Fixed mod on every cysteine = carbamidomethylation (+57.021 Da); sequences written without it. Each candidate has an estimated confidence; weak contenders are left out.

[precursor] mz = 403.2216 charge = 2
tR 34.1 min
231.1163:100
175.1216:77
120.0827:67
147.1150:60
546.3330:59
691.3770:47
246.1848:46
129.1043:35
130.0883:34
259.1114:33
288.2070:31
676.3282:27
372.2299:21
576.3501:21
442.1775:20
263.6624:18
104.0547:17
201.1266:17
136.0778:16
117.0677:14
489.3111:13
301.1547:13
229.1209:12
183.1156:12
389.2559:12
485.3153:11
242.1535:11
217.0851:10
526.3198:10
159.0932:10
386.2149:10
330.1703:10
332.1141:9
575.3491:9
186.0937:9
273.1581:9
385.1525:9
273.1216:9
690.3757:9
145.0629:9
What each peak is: no ion series assigned
Best hit: no peptide assigned

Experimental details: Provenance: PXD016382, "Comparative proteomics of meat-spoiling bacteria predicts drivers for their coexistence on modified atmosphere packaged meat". Sample conditions: material: bacterial cells; medium: meat simulation medium; time: exponential growth phase. Enzymatic digestion was performed using trypsin. Fragmentation: HCD; instrument: Q Exactive HF-X.